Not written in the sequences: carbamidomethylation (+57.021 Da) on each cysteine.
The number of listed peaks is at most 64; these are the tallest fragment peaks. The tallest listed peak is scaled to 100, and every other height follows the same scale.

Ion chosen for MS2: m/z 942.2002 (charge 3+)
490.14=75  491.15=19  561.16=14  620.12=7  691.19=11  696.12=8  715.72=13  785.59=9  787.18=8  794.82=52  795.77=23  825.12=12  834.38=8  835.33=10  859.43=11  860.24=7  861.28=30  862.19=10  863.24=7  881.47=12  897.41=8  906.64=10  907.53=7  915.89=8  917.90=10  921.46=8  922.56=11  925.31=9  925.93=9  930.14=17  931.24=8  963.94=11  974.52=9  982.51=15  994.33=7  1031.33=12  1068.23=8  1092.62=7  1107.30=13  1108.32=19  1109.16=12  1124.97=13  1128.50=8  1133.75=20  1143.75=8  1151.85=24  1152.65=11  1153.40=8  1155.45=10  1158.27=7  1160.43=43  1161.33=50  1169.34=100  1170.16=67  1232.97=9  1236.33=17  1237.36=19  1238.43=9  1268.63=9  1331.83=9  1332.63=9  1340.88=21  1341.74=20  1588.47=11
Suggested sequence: GLIKPGESVLIEPTSGNTGIGLAFIAAAK (fairly confident, 90%)
Chemical formula: C128H214N32O39
Mass error: +1.5 ppm
Explained intensity: 25%
Bonds covered: 12 of 28
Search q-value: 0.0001
Observed mass: 2823.579 Da
Residues whose order the peaks leave open: G1-P5, G6-L10, P13-T14, S15-T18, G21-L22, F24-I25, A27-K29
Ion assignments:
* 794.82 = y17++
* 861.28 = y9
* 1236.33 = b12
* 982.51 = b20++
* 1107.30 = b11
* 1031.33 = y11
* 1588.47 = y17
* 859.43 = y18++
* 691.19 = y7
* 862.19 = y9 isotope
* 1232.97 = b25++
* 925.93 = b19++
* 1268.63 = b26++
* 974.52 = y10
* 787.18 = y8-NH3
* 696.12 = y15++
* 915.89 = y19++
* 897.41 = b18++
* 620.12 = y6
* 994.33 = b10
* 1158.27 = y24++

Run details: Proteolysis: trypsin. Fragmentation technique: CID. Fragment masses are of low resolution, good to about 0.5 m/z.